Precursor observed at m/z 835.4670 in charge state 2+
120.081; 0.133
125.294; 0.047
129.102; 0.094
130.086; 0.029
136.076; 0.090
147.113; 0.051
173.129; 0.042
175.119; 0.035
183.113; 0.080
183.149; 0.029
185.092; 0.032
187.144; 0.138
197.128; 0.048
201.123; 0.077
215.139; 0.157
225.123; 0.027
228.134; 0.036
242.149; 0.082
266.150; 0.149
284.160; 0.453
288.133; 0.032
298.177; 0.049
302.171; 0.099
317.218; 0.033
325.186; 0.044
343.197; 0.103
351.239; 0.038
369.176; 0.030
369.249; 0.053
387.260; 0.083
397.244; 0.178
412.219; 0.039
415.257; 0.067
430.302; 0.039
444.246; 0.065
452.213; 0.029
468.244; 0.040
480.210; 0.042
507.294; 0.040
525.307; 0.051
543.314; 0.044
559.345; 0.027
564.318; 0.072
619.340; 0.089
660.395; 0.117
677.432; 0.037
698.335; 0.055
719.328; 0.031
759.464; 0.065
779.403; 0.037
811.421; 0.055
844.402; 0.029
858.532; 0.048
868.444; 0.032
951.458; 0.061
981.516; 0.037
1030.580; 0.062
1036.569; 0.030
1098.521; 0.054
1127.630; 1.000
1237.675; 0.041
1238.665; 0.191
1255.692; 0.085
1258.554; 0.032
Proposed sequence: VTTIQPGDVVTEIGLK
Estimated confidence: good, 90%
Mods: none; Calculated mass: 1668.9298 Da; Precursor mass error: -6.2 ppm; Explained intensity: 74%; Bonds covered: 12 of 15; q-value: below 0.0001; Protein match: NADP-dependent 3-hydroxy acid dehydrogenase YdfG (NEMVEDRAFT_v1g53219, A7SXC4); Position in protein: 177-192; Organism: Nematostella vectensis; Order taken from the database: V1-T2, G7-D8, G14-L15
Assignments:
1127.63  y_11
284.16  b_3-H2O
1238.67  y_12-NH3
397.24  b_4-H2O
215.14  internal TI
187.14  internal TI-CO
660.40  y_6
343.20  internal TIQ
302.17  b_3
129.10  y_1-H2O
619.34  y_12-H2O²⁺
1255.69  y_12
387.26  a_4
242.15  internal IQ
183.11  b_2-H2O
201.12  b_2
564.32  y_11²⁺
415.26  b_4
759.46  y_7
444.25  internal TTIQ
1030.58  y_10
525.31  b_5-H2O
147.11  y_1
197.13  internal TI-H2O
858.53  y_8
543.31  b_5
325.19  internal TIQ-H2O
173.13  a_2
1237.68  y_12-H2O
468.24  internal PGDVV
430.30  y_4
317.22  y_3
369.18  internal PGDV
130.09  y_1-NH3
559.35  y_5

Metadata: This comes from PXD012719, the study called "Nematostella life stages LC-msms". The specimen is from Nematostella vectensis. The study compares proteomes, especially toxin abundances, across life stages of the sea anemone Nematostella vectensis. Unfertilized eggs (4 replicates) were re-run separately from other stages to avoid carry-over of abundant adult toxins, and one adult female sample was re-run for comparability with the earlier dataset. The digestion used trypsin. MS2 spectra: HCD, acquired on Q Exactive.